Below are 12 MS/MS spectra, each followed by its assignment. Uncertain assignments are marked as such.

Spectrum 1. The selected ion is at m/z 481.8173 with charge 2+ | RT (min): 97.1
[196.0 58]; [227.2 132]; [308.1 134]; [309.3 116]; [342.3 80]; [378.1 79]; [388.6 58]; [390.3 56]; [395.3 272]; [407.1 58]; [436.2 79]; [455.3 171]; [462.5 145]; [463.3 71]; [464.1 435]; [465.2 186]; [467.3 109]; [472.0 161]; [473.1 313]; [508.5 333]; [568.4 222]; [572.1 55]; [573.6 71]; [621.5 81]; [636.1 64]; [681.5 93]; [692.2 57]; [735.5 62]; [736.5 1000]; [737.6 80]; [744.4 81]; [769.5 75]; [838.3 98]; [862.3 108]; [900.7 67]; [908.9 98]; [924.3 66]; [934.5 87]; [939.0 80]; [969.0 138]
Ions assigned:
227.2 → b2
342.3 → b3
395.3 → y3
455.3 → b4
473.1 → precursor-H2O 2+
508.5 → y4
568.4 → b5
621.5 → y5
681.5 → b6
736.5 → y6
737.6 → y6 isotope
First choice: IIDLIIPR[+10.0083]
Reliability: 99%
Runners-up: none close
Protein match: Delta-1-pyrroline-5-carboxylate synthase (Aldh18a1, Q9Z110)
Precursor neutral mass: 961.620 Da
Stretches of unproven order: P7-R8

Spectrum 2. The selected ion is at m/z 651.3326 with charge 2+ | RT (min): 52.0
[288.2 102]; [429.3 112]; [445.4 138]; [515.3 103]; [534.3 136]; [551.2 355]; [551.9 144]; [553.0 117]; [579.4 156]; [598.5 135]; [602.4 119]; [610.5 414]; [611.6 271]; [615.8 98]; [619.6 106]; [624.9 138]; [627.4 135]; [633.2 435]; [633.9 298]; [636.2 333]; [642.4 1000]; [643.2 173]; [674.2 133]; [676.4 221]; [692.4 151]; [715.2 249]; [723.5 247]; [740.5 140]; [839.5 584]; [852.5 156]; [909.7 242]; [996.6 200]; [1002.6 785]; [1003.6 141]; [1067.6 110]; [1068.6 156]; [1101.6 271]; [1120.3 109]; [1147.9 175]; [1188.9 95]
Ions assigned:
288.2 → b3-H2O
579.4 → b6
610.5 → y6
642.4 → precursor-H2O 2+
692.4 → b7
723.5 → y7
852.5 → y8
909.7 → y9
996.6 → y10
1067.6 → y11
First choice: FSASGELGNGNIK[+8.0142]
Reliability: 99%
Runners-up: none close
Protein match: Proliferating cell nuclear antigen (Pcna, P17918)
Precursor neutral mass: 1300.651 Da
Stretches of unproven order: F1-S2, G8-K13

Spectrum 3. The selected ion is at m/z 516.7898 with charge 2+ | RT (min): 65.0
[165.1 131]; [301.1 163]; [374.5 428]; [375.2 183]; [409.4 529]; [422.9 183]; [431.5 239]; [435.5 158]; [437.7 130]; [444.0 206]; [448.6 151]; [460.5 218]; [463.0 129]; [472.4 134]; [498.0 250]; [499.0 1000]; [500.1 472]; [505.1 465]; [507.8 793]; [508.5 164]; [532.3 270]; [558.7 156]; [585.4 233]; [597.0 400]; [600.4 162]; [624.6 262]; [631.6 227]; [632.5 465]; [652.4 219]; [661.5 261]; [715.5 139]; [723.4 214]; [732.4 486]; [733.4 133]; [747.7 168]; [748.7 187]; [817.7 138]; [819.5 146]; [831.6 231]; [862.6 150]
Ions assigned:
301.1 → b3
507.8 → precursor-H2O 2+
532.3 → b5-NH3
585.4 → y5
715.5 → y6-NH3
732.4 → y6
733.4 → y6 isotope
831.6 → y7
First choice: SNVFTVVTR[+10.0083]
Reliability: 95%
Runners-up: none close
Protein match: Filamin-B (Flnb, Q80X90)
Precursor neutral mass: 1031.565 Da
Stretches of unproven order: S1-N2, T5-R9

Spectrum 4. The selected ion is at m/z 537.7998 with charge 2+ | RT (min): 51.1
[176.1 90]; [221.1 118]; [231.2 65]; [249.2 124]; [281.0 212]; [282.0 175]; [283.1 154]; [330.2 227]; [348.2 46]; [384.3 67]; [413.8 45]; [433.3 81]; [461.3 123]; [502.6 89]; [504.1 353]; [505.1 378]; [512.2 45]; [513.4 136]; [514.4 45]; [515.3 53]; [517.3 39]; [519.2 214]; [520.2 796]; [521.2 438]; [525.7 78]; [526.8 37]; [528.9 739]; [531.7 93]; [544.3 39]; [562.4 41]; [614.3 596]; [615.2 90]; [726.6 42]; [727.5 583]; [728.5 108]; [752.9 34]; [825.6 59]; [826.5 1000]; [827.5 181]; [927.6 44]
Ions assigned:
221.1 → a2
231.2 → b2-H2O
249.2 → b2
330.2 → b3-H2O
348.2 → b3
384.3 → y4
413.8 → y8 2+
433.3 → a4
461.3 → b4
513.4 → y5
514.4 → y5 isotope
528.9 → precursor-H2O 2+
544.3 → b5-H2O
562.4 → b5
614.3 → y6
615.2 → y6 isotope
727.5 → y7
728.5 → y7 isotope
826.5 → y8
827.5 → y8 isotope
927.6 → y9
First choice: FTVLTESAAK[+8.0142]
Reliability: 99%
Runners-up: none close
Protein match: Neurofilament light polypeptide (Nefl, P08551)
Precursor neutral mass: 1073.585 Da
Stretches of unproven order: S7-K10

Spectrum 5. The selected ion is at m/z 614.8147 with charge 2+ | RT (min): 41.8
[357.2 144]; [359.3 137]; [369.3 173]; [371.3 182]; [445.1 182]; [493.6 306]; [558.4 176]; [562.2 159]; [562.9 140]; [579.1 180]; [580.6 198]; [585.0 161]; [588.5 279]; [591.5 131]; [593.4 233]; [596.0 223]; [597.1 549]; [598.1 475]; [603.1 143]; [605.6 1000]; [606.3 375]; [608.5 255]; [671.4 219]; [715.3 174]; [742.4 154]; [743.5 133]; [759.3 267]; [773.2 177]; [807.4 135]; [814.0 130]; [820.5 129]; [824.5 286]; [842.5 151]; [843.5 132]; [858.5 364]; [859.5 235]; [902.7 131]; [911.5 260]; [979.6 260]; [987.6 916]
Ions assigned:
371.3 → b3
445.1 → y3
558.4 → y9 2+
605.6 → precursor-H2O 2+
742.4 → y6-NH3
759.3 → y6
858.5 → y7
859.5 → y7 isotope
987.6 → y8
First choice: IQEVDAQM[+15.9949]LR[+10.0083]
Reliability: 99%
Runners-up: none close
Protein match: Cytochrome b-c1 complex subunit 1, mitochondrial (Uqcrc1, Q9CZ13)
Precursor neutral mass: 1227.615 Da
Stretches of unproven order: D5-Q7, M8-R10

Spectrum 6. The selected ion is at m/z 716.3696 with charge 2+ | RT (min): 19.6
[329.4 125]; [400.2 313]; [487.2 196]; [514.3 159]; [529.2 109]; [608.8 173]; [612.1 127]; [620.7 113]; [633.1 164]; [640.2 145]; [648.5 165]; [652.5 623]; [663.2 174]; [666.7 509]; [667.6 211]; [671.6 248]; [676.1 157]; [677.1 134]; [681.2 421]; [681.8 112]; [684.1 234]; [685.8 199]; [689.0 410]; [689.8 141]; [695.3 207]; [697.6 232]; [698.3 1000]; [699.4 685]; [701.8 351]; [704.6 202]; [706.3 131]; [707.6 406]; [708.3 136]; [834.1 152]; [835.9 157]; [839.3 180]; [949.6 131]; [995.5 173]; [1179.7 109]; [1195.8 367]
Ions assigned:
666.7 → y13 2+
695.3 → y7
707.6 → precursor-H2O 2+
949.6 → b9
995.5 → y10
1195.8 → y12
First choice: VHAENGELVAEGAK[+8.0142]
Reliability: 70%
Runners-up: another sequence or form [30%]
Precursor neutral mass: 1430.725 Da

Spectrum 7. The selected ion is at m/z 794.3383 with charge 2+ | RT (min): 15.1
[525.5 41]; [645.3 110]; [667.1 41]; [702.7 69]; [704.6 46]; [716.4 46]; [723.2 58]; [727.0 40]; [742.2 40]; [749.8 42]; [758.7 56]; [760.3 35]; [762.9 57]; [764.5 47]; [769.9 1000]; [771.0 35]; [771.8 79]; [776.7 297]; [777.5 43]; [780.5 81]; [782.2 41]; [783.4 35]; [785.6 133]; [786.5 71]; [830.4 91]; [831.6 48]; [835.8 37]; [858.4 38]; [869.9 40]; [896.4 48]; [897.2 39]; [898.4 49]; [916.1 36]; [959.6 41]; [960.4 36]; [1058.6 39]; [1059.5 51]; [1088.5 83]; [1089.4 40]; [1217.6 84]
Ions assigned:
645.3 → y5
716.4 → y6
785.6 → precursor-H2O 2+
830.4 → y7
959.6 → y8
1058.6 → b10
1088.5 → y9
1089.4 → y9 isotope
1217.6 → y10
First choice: LAADEEENADNNM[+15.9949]K[+8.0142]
Reliability: 99%
Runners-up: none close
Protein match: Transferrin receptor protein 1 (Tfrc, Q62351)
Precursor neutral mass: 1586.662 Da
Stretches of unproven order: L1-D4, N11-K14

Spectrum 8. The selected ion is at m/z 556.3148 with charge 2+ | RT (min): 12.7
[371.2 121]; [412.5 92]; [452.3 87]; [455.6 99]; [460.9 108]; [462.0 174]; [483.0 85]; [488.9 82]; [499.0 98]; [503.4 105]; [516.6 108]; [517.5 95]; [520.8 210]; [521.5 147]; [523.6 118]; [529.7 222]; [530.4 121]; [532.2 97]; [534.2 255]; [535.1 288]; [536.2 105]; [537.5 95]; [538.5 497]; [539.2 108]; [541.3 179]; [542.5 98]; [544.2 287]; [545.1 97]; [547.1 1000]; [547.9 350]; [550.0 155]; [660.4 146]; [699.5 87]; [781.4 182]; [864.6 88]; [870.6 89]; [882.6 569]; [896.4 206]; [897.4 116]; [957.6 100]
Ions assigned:
452.3 → y4
547.1 → precursor-H2O 2+
660.4 → b5
781.4 → y6
870.6 → b7
882.6 → y7
957.6 → b8
First choice: TQTYR[+10.0083]PLSK[+8.0142]
Reliability: 99%
Runners-up: none close
Protein match: Sorbin and SH3 domain-containing protein 2 (Sorbs2, Q3UTJ2)
Precursor neutral mass: 1110.615 Da
Stretches of unproven order: T1-Q2, Y4-R5, P6-L7

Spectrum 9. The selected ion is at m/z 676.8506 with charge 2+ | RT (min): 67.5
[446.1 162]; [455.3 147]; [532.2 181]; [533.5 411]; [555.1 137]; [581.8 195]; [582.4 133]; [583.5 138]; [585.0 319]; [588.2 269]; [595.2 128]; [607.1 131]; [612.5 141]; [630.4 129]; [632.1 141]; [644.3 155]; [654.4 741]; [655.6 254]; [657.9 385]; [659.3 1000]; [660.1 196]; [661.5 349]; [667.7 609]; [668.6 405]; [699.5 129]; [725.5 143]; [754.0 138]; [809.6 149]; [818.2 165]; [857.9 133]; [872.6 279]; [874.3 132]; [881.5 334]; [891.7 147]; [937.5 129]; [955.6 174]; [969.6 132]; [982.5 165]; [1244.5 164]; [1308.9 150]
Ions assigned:
455.3 → y4
583.5 → y5
585.0 → y10 2+
654.4 → y6
667.7 → precursor-H2O 2+
699.5 → b6
725.5 → y7
881.5 → b8-NH3
969.6 → b9
982.5 → y9
First choice: ALWQEAAQAQAR[+10.0083]
Reliability: 99%
Runners-up: none close
Precursor neutral mass: 1351.687 Da
Stretches of unproven order: A1-L2, Q4-E5, Q10-R12

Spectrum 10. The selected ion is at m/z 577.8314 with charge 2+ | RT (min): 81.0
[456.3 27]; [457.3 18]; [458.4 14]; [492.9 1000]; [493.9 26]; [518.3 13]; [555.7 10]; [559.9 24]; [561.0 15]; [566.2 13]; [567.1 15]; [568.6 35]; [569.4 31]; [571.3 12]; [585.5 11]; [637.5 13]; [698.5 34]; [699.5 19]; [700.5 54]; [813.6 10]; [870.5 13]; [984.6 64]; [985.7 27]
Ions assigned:
492.9 → y8 2+
984.6 → y8
985.7 → y8 isotope
First choice: AVPQLQGYLR[+10.0083]
Reliability: 35%
Runners-up: another sequence or form [65%]
Precursor neutral mass: 1153.648 Da

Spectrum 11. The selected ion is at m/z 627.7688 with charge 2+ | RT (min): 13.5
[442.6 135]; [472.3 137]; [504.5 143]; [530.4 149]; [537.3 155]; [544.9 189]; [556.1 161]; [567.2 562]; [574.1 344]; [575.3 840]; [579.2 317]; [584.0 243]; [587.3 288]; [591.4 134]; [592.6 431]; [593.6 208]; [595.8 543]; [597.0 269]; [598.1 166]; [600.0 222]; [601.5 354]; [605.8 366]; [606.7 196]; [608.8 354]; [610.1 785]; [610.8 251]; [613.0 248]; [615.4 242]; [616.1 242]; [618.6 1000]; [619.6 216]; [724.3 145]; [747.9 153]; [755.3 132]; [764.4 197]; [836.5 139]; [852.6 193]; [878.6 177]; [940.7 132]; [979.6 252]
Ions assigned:
472.3 → y4
587.3 → y5
618.6 → precursor-H2O 2+
836.5 → b7-H2O
878.6 → y7
979.6 → y8
First choice: M[+15.9949]QTYQDAESR[+10.0083]
Reliability: 40%
Runners-up: another sequence or form [60%]
Precursor neutral mass: 1253.523 Da

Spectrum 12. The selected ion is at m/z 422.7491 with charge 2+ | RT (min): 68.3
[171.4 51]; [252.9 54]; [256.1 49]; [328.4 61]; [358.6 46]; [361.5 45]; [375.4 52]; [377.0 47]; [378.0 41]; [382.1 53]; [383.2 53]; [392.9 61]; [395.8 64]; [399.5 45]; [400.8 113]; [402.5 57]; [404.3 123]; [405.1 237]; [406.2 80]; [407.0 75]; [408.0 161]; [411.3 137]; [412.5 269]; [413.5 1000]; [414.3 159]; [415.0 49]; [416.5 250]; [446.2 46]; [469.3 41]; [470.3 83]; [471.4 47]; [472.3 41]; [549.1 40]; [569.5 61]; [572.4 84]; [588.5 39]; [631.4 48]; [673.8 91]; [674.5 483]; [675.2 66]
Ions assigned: nothing assigned
First choice: no peptide assigned
Precursor neutral mass: 843.484 Da

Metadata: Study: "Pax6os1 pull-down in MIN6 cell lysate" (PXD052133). The material is from Mus musculus. Sample conditions: strain: MIN6; material: cell lysate; treatment: RNA pull-down; bait: Pax6os1 (heavy) mixed with Slc16a1 3' UTR control (light). Proteins were cut into peptides with trypsin. The mass spectrometer used was Orbitrap Fusion, with CID as the fragmentation method. Fragments were measured at unit resolution, so match them within 0.5 m/z.